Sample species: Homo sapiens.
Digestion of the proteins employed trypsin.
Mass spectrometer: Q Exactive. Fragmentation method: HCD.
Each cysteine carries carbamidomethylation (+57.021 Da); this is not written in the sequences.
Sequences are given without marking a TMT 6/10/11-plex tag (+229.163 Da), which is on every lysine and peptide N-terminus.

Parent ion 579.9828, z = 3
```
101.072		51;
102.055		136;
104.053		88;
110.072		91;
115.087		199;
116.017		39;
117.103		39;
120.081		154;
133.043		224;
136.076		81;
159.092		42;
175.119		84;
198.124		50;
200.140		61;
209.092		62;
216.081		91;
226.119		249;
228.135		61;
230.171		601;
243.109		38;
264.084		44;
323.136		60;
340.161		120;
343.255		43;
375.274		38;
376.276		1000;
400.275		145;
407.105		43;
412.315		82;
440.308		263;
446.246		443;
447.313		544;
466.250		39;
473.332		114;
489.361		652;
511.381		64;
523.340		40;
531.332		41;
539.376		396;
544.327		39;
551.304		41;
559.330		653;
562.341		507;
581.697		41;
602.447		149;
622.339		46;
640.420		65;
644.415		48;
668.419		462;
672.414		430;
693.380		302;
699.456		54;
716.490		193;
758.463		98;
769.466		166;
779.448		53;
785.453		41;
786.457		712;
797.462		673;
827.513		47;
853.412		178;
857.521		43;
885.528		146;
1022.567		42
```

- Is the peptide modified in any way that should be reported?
  No reportable modification.

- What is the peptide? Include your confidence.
  TDLLNVCMDAK
Confidence in the match: almost certain
Also possible: none close

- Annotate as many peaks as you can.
  imm M 104.05; imm C(cam) 133.04; int. LN-CO 200.14; int. LN 228.14; whole tag 230.17; y1 376.28; int. CMD 407.11; b2 446.25; y2 447.31; a3 531.33; y3-H2O 544.33; b3 559.33; y3 562.34; a4 644.42; b4 672.41; y4 693.38; a5 758.46; b5 786.46; y5 853.41; b6 885.53

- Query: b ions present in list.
  b2, b3, b4, b5 and b6.

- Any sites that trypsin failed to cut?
  There are none.

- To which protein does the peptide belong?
  Folate receptor beta (FOLR2, P14207), residues 25 to 35.